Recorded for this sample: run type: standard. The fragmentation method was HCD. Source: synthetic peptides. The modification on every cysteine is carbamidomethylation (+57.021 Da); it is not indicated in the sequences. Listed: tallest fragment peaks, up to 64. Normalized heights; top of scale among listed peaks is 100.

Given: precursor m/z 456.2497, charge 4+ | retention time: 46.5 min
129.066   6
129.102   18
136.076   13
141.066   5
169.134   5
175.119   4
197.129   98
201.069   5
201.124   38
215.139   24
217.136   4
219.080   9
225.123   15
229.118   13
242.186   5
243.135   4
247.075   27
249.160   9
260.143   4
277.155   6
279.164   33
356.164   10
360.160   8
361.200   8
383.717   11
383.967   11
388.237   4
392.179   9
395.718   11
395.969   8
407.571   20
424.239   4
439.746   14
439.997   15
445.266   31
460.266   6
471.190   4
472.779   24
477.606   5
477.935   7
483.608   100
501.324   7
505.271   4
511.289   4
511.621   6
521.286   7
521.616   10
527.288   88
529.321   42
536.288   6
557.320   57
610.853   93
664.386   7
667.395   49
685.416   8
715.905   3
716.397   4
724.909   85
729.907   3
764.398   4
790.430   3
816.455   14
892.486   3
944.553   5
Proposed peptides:
1. ELMDLYLKMKPVWR (confidence 0.99)
Modifications: none | Monoisotopic mass: 1820.9681 Da | Precursor mass error: +0.9 ppm | Cleavages seen: 12 of 13 | Measured neutral mass: 1820.970 Da | Residues the ladder does not order: E1-L2
Explained peaks: 175.119 y1; 361.200 y2; 460.266 y3; 557.320 y4; 279.164 y4^2+; 685.416 y5; 816.455 y6; 944.553 y7; 472.779 y7^2+; 529.321 y8^2+; 610.853 y9^2+; 407.571 y9^3+; 667.395 y10^2+; 445.266 y10^3+; 724.909 y11^2+; 483.608 y11^3+; 790.430 y12^2+; 527.288 y12^3+; 395.718 y12^4+; 243.135 b2; 715.905 y11-H2O^2+; 716.397 y11-NH3^2+; 225.123 b2-H2O; 356.164 b3-H2O; 471.190 b4-H2O; 215.139 a2; 169.134 int(PV-CO); 197.129 int(PV); 201.124 int(DL-CO); 219.080 int(MD-CO); 229.118 int(DL); 242.186 int(LK); 247.075 int(MD); 249.160 int(LY-CO); 260.143 int(KM); 277.155 int(LY); 360.160 int(LMD); 388.237 int(KMK); 392.179 int(DLY); 501.324 int(LKMK); 536.288 int(YLKM); 136.076 imm. Y; 395.969 y12^4+ isotope